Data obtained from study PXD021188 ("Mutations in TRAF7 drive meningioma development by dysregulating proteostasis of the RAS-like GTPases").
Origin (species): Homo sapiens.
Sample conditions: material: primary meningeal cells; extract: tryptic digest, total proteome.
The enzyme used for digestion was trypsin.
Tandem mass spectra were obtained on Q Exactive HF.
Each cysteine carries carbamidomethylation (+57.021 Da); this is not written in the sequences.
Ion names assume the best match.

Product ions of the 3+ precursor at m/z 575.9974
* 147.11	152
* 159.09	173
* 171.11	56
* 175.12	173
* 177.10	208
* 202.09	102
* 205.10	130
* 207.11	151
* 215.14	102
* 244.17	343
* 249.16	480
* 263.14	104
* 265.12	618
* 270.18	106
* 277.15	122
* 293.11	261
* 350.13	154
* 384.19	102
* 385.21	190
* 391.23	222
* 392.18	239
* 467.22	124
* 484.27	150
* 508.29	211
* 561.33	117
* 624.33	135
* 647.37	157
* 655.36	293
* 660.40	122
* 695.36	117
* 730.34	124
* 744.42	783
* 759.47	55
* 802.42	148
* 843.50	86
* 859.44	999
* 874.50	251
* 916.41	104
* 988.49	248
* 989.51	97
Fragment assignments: y1 = 147.11, y6 = 647.37, y7 = 744.42, y8 = 843.50, b6-H2O = 624.33, b7-H2O = 695.36, a2 = 215.14
Putative IDs: {"ELQSLAAAVVPSAQTLK": 0.90}
Modifications: none
Calculated mass: 1724.9672 Da
Precursor error: +1.8 ppm
Backbone bonds with an ion: 4 of 16
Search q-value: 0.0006
Taxon: Homo sapiens
Stretches of unproven order: E1-V9, S12-L16